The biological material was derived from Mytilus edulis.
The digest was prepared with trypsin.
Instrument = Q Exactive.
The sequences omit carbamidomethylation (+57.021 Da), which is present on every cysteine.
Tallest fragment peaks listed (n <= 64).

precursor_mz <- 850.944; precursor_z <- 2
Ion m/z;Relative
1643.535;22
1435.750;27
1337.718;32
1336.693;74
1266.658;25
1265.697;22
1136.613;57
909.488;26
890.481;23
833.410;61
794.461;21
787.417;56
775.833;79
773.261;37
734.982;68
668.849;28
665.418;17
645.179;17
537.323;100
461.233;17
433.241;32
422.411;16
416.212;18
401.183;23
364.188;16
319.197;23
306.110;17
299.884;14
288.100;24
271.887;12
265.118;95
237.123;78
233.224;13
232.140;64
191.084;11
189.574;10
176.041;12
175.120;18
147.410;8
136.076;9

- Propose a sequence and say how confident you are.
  {"SYLPWLM[Oxidation]EKFKSR": 0.90, "TYVAENLDEKPHKR as its M+1 isotope": 0.05}

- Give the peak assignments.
  immonium Y = 136.08, y1 = 175.12, b3 = 364.19, b4 = 461.23, y4 = 537.32, y5 = 665.42, y6 = 794.46, y10 = 1337.72

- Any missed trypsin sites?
  Cleavage did not occur after K9 and K11; the total is 2.

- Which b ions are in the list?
  b3 and b4.

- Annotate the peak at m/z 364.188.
  The annotation at m/z 364.188 is b3, which stands for the first 3 residues (SYL), charge 1+.